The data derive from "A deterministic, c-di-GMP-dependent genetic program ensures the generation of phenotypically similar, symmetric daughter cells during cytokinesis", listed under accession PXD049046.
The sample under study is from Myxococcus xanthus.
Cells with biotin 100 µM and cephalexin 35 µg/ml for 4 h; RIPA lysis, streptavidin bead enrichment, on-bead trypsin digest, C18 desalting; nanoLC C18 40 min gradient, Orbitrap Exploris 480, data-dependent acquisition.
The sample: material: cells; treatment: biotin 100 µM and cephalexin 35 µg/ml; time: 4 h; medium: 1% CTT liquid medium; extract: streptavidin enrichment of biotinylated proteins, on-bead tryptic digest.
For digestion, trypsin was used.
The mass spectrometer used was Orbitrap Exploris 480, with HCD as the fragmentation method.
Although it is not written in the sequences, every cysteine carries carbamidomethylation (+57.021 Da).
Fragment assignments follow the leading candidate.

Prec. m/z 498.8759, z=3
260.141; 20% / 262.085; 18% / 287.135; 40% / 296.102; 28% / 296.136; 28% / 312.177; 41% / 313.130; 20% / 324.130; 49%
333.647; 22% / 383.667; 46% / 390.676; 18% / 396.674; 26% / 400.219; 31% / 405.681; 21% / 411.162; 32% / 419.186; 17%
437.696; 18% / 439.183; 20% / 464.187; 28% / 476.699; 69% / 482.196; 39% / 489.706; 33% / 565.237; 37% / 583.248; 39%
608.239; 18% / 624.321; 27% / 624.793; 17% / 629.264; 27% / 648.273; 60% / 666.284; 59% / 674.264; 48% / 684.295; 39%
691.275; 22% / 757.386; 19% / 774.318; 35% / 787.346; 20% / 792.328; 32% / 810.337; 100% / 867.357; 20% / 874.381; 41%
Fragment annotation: 312.177: y2, 674.264: y5, 787.346: y6, 874.381: y7, 437.696: y7 2+
ID: DMM(+15.99)NLSLSCDHR
Certainty: 0.70
Competing matches: DM(+15.99)MNLSLSCDHR 0.20
Too few site-determining ions to place the modification firmly.
Neutral mass: 1493.606 Da